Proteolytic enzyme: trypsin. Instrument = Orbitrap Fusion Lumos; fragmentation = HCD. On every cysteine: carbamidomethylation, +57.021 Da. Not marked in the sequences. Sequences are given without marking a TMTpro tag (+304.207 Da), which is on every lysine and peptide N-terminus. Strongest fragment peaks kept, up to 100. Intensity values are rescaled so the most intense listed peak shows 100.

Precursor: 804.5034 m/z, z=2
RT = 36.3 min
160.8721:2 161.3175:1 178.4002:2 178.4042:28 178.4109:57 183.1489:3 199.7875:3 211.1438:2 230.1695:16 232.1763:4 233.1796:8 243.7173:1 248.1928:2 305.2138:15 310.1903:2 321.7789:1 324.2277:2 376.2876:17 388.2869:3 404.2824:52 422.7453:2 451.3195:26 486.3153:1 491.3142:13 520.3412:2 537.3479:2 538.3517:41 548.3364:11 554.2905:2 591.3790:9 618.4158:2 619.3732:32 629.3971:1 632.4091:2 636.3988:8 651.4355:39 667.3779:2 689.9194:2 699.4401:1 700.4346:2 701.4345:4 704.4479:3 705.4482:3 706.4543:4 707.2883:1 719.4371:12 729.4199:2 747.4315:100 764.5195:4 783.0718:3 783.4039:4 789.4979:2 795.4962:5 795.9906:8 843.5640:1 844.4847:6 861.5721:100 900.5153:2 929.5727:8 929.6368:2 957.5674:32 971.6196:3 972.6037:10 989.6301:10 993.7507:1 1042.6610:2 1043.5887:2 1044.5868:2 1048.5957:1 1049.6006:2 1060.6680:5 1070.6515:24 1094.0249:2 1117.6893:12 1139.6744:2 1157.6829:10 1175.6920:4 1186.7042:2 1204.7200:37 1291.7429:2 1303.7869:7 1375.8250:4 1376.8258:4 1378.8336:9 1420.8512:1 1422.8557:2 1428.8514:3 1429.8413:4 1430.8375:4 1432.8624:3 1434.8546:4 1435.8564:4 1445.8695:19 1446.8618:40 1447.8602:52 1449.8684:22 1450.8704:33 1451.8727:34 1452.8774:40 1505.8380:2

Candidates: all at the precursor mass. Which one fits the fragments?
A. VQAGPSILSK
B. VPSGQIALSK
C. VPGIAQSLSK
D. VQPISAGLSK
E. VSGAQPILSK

The answer is E. Matched b and y ion counts: 10 for A, 8 for B, 8 for C, 9 for D and 18 for E.

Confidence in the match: 99%
Explained peaks: 183.1489: int PI-28, 211.1438: int PI, 305.2138: cleaved tag, 324.2277: int PIL, 376.2876: a1, 404.2824: b1, 451.3195: y1, 486.3153: y6-18(2+), 491.3142: b2, 520.3412: a3, 538.3517: y2, 548.3364: b3, 591.3790: a4, 619.3732: b4, 651.4355: y3, 719.4371: a5, 729.4199: b5-18, 747.4315: b5, 764.5195: y4, 795.4962: precursor-18(2+), 795.9906: precursor-17(2+), 843.5640: y5-18, 844.4847: b6, 861.5721: y5, 929.5727: a7, 957.5674: b7, 971.6196: y6-18, 972.6037: y6-17, 989.6301: y6, 1042.6610: y7-18, 1060.6680: y7, 1070.6515: b8, 1117.6893: y8, 1139.6744: b9-18, 1157.6829: b9, 1186.7042: y9-18, 1204.7200: y9